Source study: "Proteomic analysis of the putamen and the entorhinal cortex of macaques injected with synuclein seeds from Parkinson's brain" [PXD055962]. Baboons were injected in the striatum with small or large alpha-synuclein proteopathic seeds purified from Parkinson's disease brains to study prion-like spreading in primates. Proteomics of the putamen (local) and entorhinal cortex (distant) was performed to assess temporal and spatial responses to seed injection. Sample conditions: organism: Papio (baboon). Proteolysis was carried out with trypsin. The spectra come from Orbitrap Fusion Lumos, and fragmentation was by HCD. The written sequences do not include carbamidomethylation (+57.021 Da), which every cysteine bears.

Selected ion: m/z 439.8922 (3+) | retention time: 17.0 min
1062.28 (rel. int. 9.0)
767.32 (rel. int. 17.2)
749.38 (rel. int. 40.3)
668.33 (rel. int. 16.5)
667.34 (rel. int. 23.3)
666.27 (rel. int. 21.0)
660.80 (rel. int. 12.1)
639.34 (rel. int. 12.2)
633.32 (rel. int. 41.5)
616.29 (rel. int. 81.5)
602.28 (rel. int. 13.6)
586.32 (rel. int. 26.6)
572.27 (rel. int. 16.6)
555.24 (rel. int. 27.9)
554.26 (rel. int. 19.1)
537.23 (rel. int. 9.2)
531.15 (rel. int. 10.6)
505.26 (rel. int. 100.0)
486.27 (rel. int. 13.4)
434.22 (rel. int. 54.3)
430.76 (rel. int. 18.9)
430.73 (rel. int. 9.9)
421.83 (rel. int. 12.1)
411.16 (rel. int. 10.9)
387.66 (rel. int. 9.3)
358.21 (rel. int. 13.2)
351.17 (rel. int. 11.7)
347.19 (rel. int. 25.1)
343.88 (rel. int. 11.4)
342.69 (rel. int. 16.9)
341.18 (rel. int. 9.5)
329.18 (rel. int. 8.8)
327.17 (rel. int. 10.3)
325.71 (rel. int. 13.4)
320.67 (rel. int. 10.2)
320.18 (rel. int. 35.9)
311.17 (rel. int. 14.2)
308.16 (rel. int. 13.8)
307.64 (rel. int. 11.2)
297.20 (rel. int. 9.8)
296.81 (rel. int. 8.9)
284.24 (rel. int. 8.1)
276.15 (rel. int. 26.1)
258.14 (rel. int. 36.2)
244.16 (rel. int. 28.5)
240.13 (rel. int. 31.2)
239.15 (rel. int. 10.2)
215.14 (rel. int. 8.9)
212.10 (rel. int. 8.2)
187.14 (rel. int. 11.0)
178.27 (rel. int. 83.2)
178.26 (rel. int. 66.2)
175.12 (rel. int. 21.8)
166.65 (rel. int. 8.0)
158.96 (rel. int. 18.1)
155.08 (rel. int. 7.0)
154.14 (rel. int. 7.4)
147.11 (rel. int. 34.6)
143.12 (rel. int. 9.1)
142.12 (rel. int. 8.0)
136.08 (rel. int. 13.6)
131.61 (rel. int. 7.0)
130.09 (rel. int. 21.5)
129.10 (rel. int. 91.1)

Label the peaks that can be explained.
- 147.11: y1 +K
- 276.15: y2 +E
- 347.19: y3 +A
- 434.22: y4 +S
- 505.26: y5 +A
- 633.32: y6 +Q
- 572.27: b5
- 129.10: y1-H2O
- 130.09: y1-NH3
- 258.14: y2-H2O
- 329.18: y3-H2O
- 616.29: y6-NH3
- 308.16: y6-H2O 2+
- 239.15: b2-H2O
- 240.13: b2-NH3
- 554.26: b5-H2O
- 555.24: b5-NH3
- 667.34: b6-H2O
- 668.33: b6-NH3
- 358.21: a3

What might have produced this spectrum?
QKEEGLQASAEK, very strong, 99%